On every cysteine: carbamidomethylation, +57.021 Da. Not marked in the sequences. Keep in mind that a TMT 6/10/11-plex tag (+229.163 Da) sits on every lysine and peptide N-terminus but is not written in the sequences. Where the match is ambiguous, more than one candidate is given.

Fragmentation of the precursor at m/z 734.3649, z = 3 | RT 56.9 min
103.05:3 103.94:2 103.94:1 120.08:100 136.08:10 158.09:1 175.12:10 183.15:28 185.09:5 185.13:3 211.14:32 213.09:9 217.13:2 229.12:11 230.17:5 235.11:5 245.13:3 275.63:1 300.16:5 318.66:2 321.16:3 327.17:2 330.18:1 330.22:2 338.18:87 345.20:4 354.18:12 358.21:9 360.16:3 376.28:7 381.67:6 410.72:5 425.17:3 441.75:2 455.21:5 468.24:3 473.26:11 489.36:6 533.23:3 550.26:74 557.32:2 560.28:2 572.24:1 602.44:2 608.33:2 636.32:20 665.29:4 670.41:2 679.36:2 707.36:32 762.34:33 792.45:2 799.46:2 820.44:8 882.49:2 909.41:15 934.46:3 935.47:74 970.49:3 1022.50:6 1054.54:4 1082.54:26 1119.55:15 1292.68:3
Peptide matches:
1. DQYALDFPLFPDPDYR, probability 99%
PTMs: only the fixed ones
Elemental formula: C101[13C]4H146N21[15N]O30
Calculated mass: 2200.0680 Da
Mass error: +2.2 ppm
Intensity explained: 91%
Bond coverage: 14 of 15
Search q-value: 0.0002
Species: Oceanidesulfovibrio marinus
Neutral mass: 2200.073 Da
Ion assignments: 120.08 is imm(F), 136.08 is imm(Y), 158.09 is y1-17, 175.12 is y1, 183.15 is internal PL-28, 185.09 is internal PD-28, 185.13 is internal AL, 211.14 is internal PL, 213.09 is internal PD, 217.13 is internal FP-28, 229.12 is internal LD, 230.17 is intact tag, 235.11 is internal YA, 245.13 is internal FP, 275.63 is y4^2+, 300.16 is internal ALD, 321.16 is y2-17, 338.18 is y2, 345.20 is b1, 358.21 is internal FPL, 360.16 is internal DFP, 381.67 is y6^2+, 425.17 is internal PDPD, 455.21 is y7^2+, 473.26 is b2, 533.23 is y4-17, 550.26 is y4, 560.28 is y9^2+, 608.33 is a3, 636.32 is b3, 665.29 is y5, 679.36 is a4, 707.36 is b4, 762.34 is y6, 792.45 is a5, 820.44 is b5, 909.41 is y7, 935.47 is b6, 1022.50 is y8, 1054.54 is a7, 1082.54 is b7, 1119.55 is y9, 1292.68 is b9

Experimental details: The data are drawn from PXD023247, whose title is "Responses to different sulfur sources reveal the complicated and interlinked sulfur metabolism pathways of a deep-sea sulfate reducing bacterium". The biological material was derived from Oceanidesulfovibrio marinus. Cells lysed by sonication in 8 M urea; reduced, alkylated, trypsin digested; TMT labelled, pooled; high-pH reverse-phase fractionation; nanoLC-MS/MS on Q Exactive Plus, NSI positive mode, data-dependent acquisition. Experimental condition: run type: fraction series; strain: CS1; material: cells. Peptides were generated by digestion with trypsin. Tandem mass spectra were obtained on Q Exactive Plus by means of HCD fragmentation.